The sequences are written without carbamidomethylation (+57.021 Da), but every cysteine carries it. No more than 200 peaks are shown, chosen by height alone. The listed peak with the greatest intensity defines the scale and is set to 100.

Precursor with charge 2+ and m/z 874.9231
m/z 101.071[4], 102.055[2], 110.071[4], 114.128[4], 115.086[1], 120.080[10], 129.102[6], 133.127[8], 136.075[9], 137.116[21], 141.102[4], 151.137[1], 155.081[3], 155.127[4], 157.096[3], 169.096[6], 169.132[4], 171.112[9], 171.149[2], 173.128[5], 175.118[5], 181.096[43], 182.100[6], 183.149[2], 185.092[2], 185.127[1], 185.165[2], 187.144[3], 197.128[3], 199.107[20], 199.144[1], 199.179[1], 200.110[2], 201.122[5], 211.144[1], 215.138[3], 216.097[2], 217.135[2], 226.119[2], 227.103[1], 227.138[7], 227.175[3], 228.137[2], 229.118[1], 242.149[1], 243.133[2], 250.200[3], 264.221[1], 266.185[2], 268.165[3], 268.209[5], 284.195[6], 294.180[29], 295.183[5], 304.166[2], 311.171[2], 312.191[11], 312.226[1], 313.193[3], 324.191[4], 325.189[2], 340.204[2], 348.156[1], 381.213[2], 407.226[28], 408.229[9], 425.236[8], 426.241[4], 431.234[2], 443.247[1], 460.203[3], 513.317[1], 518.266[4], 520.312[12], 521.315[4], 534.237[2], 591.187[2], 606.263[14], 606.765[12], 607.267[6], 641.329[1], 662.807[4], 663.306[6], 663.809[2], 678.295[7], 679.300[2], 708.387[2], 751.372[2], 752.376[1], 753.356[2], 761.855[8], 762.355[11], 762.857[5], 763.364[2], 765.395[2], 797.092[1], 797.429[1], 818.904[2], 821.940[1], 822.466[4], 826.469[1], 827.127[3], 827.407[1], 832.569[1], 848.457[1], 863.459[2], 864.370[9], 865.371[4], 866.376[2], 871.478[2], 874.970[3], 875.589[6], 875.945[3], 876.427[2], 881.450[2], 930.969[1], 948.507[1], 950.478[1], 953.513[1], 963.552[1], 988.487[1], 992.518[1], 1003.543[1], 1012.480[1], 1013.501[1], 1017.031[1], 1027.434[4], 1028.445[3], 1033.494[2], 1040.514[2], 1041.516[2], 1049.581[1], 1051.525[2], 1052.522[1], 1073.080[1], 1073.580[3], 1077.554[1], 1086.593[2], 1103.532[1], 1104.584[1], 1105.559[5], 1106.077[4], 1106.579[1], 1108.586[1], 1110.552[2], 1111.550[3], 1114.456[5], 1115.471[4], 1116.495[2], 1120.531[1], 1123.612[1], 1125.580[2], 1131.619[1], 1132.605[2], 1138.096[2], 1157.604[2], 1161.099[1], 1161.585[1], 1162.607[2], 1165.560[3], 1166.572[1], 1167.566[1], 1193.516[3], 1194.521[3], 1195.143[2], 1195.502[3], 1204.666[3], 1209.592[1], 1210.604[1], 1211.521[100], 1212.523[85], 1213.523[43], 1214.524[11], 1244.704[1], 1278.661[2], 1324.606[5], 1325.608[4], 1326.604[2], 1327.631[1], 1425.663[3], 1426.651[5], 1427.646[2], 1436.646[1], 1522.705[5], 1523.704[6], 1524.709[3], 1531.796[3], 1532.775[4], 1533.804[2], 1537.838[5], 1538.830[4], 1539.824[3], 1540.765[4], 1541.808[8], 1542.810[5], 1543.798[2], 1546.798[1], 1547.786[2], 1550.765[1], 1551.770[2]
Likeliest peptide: [Acetyl]-ALPTLPSYWCSQQR
Estimated confidence: 0.99
Calculated mass: 1747.8352 Da | Precursor mass error: -2.0 ppm | Matched intensity: 54% | Cleavages seen: 10 of 13 | From protein: Trichoplein keratin filament-binding protein (TCHP, Q9BT92) | Species: Homo sapiens
Peak labels: 175.118 is y1, 431.234 is y3, 518.266 is y4, 678.295 is y5, 864.370 is y6, 1027.434 is y7, 1211.521 is y9, 606.263 is y9++, 1324.606 is y10, 662.807 is y10++, 1425.663 is y11, 1522.705 is y12, 761.855 is y12++, 227.138 is b2, 324.191 is b3, 425.236 is b4, 1193.516 is y9-H2O, 407.226 is b4-H2O, 520.312 is b5-H2O, 199.144 is a2, 294.180 is internal-LPT-H2O, 312.191 is internal-LPT, 348.156 is internal-PSY, 101.071 is immonium Q, 136.075 is immonium Y, 295.183 is internal-LPT-H2O 13C, 313.193 is internal-LPT 13C, 408.229 is b4-H2O 13C, 426.241 is b4 13C, 521.315 is b5-H2O 13C, 606.765 is y9++ 13C, 607.267 is y9++ 13C2, 663.306 is y10++ 13C, 663.809 is y10++ 13C2, 679.300 is y5 13C, 762.355 is y12++ 13C, 762.857 is y12++ 13C2, 763.364 is y12++ 13C3, 865.371 is y6 13C, 866.376 is y6 13C2, 1028.445 is y7 13C, 1194.521 is y9-H2O 13C, 1212.523 is y9 13C, 1213.523 is y9 13C2, 1214.524 is y9 13C3, 1325.608 is y10 13C, 1326.604 is y10 13C2, 1523.704 is y12 13C, 1524.709 is y12 13C2

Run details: The biological material was derived from Homo sapiens. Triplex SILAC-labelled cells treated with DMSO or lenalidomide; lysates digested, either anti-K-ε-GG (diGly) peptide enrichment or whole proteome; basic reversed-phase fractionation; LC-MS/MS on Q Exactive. Experimental condition: extract: whole proteome; method: triplex SILAC (light/medium/heavy), basic reversed-phase fractionation, Q Exactive; silac mix: light lenalidomide 1 uM, medium lenalidomide 10 uM, heavy DMSO; fraction: 21. Proteins were subjected to digestion with trypsin. The technique used to fragment the peptides was HCD.